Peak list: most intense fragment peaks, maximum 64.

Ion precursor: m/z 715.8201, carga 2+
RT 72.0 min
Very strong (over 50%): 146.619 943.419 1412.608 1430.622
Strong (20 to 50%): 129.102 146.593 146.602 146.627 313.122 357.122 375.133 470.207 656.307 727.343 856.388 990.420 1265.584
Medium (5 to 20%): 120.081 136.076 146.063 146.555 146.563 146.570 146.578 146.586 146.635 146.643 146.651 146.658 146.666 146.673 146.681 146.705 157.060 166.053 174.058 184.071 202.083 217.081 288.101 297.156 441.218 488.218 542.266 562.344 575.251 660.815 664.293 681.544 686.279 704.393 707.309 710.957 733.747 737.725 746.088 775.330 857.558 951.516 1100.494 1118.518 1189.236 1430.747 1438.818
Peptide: (+42.01)-MNSLSEANTKFM(+15.99) - 99%
Modifications: acetylation on the N-terminus and oxidation on M12 | Chemical formula: C59H95N15O22S2 | Error: +2.7 ppm | Intensity explained: 55% | Bond coverage: 11 of 11
Explained peaks:
y8+	943.419
precursor+	1430.622
b3-H2O+	357.122
b11+	1265.584
y6+	727.343
b9+	990.420
y5+	656.307
y2+	313.122
b4-H2O+	470.207
b3+	375.133
y7+	856.388
y1+	166.053
precursor-NH3++	707.309
b2+	288.101
y3+	441.218
b4+	488.218
int NS-H2O	184.071
y4+	542.266
b1+	174.058
b5+	575.251
b6-H2O+	686.279
b7+	775.330
b10-H2O+	1100.494
b10+	1118.518
a1+	146.063
imm. F	120.081
int NS	202.083
int SE	217.081

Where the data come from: Species sampled: Homo sapiens. Conditions of this sample: run type: fraction series; strain: SK-N-MC expressing HLA-A*02:01; material: cells; health: Ewing sarcoma; treatment: untreated; extract: HLA class I peptides (bb7.2 immunoprecipitation); fraction: 9. The peptides under study were measured in the absence of a protease digestion step. Run on Orbitrap Fusion.